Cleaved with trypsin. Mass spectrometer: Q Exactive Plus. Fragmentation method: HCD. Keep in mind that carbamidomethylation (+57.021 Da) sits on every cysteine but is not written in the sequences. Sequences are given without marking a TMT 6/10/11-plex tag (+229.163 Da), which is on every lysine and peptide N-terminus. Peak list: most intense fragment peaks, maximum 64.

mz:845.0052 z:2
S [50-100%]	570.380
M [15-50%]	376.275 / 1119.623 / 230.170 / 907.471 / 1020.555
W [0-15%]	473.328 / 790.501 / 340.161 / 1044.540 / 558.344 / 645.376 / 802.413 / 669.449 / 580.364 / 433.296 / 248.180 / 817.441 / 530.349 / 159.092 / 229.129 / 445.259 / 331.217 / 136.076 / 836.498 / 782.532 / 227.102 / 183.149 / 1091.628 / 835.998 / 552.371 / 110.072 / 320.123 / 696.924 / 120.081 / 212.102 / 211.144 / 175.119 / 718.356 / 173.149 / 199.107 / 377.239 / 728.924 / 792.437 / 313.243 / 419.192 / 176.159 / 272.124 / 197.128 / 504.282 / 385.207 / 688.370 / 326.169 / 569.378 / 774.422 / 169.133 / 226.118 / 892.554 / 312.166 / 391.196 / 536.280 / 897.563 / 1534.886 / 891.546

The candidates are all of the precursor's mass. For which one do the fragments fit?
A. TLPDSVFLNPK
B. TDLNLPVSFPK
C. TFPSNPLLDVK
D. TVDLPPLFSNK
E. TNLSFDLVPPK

Best fit: E

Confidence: high
Interpreted peaks: 570.380 = y3 | 376.275 = y1 | 1119.623 = b8 | 230.170 = intact tag | 907.471 = b6 | 1020.555 = b7 | 473.328 = y2 | 558.344 = b3 | 645.376 = b4 | 669.449 = y4 | 530.349 = a3 | 445.259 = b2 | 331.217 = b1 | 836.498 = parent-H2O++ 13C | 782.532 = y5 | 1091.628 = a8 | 835.998 = parent-H2O++ | 552.371 = y3-H2O | 120.081 = F immonium | 792.437 = b5 | 197.128 = int VP | 169.133 = int VP-CO | 897.563 = y6